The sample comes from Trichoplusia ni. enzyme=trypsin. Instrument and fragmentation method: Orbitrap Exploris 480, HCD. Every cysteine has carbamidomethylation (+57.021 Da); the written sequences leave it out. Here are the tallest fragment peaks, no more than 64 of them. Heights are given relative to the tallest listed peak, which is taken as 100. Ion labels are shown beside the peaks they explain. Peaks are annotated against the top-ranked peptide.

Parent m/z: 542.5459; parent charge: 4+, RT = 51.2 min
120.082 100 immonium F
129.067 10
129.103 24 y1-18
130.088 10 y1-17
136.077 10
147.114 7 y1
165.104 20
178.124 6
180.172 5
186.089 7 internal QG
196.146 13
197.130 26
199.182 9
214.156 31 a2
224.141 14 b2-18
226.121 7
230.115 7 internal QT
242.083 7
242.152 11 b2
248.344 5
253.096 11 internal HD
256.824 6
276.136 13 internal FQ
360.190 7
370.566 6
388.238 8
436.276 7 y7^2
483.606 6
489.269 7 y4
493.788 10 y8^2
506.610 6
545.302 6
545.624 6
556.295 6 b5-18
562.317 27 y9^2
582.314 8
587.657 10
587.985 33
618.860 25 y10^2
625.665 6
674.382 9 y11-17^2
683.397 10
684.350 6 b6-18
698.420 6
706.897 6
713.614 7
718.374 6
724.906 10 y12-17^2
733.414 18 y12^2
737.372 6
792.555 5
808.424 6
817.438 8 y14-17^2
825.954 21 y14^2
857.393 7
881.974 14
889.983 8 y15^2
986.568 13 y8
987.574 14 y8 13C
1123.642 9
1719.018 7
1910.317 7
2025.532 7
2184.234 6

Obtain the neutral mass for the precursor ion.
2166.154 Da, from (m/z − 1.00728) × 4.

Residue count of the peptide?
Residue count: 18.

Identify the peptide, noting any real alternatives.
QIFQGQTQIHDILRDLNK (prob. 99%)

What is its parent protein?
Protein ERGIC-53 (LOC113500159, A0A7E5W8Y5), residues 320 to 337.

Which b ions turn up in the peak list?
b2.

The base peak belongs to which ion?
For m/z 120.082, the assignment is immonium F: the immonium ion of phenylalanine.